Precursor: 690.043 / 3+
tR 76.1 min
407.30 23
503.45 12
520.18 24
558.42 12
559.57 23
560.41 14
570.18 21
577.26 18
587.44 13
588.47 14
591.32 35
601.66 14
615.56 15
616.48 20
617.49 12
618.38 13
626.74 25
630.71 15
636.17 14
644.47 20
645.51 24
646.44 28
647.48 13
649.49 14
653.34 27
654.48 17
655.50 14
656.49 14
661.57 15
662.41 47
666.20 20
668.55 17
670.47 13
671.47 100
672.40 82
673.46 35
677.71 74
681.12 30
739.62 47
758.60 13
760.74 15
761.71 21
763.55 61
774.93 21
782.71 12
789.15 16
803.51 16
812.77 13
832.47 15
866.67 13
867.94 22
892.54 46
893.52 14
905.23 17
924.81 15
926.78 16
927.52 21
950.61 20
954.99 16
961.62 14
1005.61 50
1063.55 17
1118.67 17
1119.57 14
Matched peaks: 407.30 y(3) +FLK, 763.55 y(7), 892.54 y(8) +E, 1005.61 y(9) +I, 1118.67 y(10) +I, 867.94 y(15)++, 924.81 y(16)++ +L, 950.61 b(8), 1063.55 b(9) +I, 653.34 b(11)++ +IE, 905.23 b(16)++, 961.62 b(17)++ +L, 503.45 y(9)++ or y(4)-NH3, 520.18 b(4) or y(4), 591.32 y(5) or b(5), 739.62 y(13)++ or b(13)++, 774.93 y(14)++ or b(14)++, 893.52 y(8) 13C, 1119.57 y(10) 13C
Call: GYLWAVPYIIEGDAIFLK (99%)
Mods: none
Elemental formula: C103H150N20O25
Share of listed intensity explained: 33%
Cleavages seen: 9 of 17
Neutral mass: 2067.107 Da

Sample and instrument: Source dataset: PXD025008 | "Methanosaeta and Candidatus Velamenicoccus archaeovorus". The sample: run type: fraction series; organism: Methanosaeta and Candidatus Velamenicoccus archaeovorus (enrichment culture); material: cells; medium: methanogenic medium with limonene as carbon source; extract: 10 000 S pellet (10kS cells); fraction: gel slice 10. Enzymatic digestion was performed using trypsin. Instrument: LTQ Orbitrap Velos (fragmentation by CID). Expect fragment mass errors of up to 0.5 m/z.